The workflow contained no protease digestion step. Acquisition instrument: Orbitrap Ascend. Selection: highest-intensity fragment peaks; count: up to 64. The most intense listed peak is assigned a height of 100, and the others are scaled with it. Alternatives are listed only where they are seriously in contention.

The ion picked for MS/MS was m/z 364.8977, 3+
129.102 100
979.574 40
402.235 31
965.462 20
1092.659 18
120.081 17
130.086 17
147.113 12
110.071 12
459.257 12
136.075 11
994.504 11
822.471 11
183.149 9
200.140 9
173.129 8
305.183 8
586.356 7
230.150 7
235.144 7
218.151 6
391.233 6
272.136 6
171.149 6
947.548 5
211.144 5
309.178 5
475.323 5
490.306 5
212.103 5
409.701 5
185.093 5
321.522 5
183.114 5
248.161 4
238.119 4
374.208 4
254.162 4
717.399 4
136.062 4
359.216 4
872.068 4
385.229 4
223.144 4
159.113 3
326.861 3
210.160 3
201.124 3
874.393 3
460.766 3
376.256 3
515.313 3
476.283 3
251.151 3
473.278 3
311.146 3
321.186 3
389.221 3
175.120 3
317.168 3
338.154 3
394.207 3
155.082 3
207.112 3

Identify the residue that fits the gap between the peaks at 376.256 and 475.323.
Measured gap 99.067 versus residue mass 99.068: a match to valine (V).

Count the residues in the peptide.
9 residues long.

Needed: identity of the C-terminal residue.
Lysine (K)

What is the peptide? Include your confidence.
KVYVQVTKK (probable)

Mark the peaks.
147.113 = y1, 376.256 = y3, 475.323 = y4, 391.233 = b3, 490.306 = b4, 359.216 = b6^2+, 129.102 = y1-H2O, 130.086 = y1-NH3, 586.356 = y5-NH3, 947.548 = y8-NH3, 210.160 = b2-H2O, 211.144 = b2-NH3, 374.208 = b3-NH3, 473.278 = b4-NH3, 136.075 = immonium Y

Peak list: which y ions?
y1, y3 and y4.

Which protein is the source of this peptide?
Intermembrane lipid transfer protein VPS13D (VPS13D, Q5THJ4), residues 4318 to 4326.